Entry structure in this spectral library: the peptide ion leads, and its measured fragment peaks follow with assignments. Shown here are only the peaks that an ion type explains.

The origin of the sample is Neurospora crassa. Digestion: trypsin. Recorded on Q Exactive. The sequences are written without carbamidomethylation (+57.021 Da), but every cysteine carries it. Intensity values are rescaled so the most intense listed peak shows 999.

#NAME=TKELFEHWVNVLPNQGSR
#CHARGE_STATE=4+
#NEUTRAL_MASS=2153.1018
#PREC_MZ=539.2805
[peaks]
102.056,88 <E immonium>
110.072,364 <H immonium>
120.081,548 <F immonium>
158.093,80 <y1-NH3>
159.092,260 <W immonium>
175.120,473 <y1>
230.151,99 <b2>
319.173,149 <y3>
329.668,164 <y6^2+>
447.229,120 <y4>
536.265,70 <b8^2+>
544.250,79 <y5-NH3>
561.277,203 <y5>
641.301,209 <y6-NH3>
642.826,177 <b10^2+>
658.328,999 <y6>
885.455,78 <b7>
How sure: almost certain, 98%

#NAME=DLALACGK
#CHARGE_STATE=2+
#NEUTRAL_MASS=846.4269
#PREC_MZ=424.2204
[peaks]
129.103,100 <y1-H2O>
130.087,46 <y1-NH3>
133.043,64 <C(cam) immonium>
147.113,87 <y1>
157.134,61 <int. LA-CO>
185.129,69 <int. LA>
186.124,27 <y2-H2O>
201.124,999 <a2>
204.081,13 <int. AC-CO>
204.135,168 <y2>
218.060,16 <int. CG>
229.119,242 <b2>
232.076,28 <int. AC>
256.167,50 <int. ALA>
300.155,52 <b3>
345.158,19 <int. LAC>
347.139,14 <y3-NH3>
364.165,266 <y3>
435.203,260 <y4>
548.287,113 <y5>
619.327,193 <y6>
How sure: almost certain, 99%